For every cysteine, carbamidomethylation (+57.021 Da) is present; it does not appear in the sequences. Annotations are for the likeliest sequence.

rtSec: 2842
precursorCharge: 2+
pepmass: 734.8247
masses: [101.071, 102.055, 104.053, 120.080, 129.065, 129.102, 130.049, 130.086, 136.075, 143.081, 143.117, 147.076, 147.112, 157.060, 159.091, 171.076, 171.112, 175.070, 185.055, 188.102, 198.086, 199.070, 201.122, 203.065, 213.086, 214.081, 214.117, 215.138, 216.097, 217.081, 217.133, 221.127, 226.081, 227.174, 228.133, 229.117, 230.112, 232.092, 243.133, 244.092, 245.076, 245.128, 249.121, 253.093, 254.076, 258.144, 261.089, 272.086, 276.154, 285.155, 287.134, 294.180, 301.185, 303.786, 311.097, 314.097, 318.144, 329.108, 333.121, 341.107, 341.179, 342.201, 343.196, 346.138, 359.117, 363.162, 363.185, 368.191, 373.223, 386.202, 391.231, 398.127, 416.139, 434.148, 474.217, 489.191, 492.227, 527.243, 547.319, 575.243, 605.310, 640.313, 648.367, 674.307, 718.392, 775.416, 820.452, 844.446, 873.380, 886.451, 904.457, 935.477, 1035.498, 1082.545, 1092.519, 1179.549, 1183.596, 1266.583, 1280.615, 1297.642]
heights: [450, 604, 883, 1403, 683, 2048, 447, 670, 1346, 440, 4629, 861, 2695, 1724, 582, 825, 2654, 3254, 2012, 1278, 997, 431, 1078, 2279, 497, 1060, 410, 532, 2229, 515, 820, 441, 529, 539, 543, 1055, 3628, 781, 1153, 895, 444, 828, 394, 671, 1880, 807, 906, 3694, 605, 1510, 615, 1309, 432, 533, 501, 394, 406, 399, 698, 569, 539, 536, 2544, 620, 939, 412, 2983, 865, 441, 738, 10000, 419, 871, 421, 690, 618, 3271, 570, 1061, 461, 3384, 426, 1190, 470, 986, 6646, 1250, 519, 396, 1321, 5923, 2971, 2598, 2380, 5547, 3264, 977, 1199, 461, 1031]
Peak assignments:
102.055 imm(E)
104.053 imm(M)
129.102 y1-H2O
130.086 y1-NH3
143.117 int(GL-CO)
147.112 y1
171.112 int(GL)
175.070 a2
185.055 b2-H2O
199.070 int(ES-H2O)
203.065 b2
214.081 int(SSG-H2O)
215.138 int(LE-CO)
217.081 int(ES)
227.174 int(LL)
232.092 int(SSG)
243.133 int(LE)
258.144 y2-H2O
261.089 int(ME)
272.086 b3-H2O
276.154 y2
359.117 b4-H2O
363.185 y3
416.139 b5-H2O
434.148 b5
474.217 y4-H2O
492.227 y4
605.310 y5
718.392 y6
775.416 y7
886.451 y8-H2O
904.457 y8
1035.498 y9
1092.519 y10
1179.549 y11
1266.583 y12
Candidate peptides:
* DSSSGMEGLLESEK, probability 99%
Formula: C58H97N15O27S
Mass error: -3.4 ppm
Explained intensity: 52%
Backbone bonds with an ion: 12 of 13

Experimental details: Organism: Actinia fragacea. The sample: extract: SDT buffer protein extract, trypsin digest. Digest: trypsin. For these measurements the instrument was Q Exactive HF and fragmentation was done by HCD.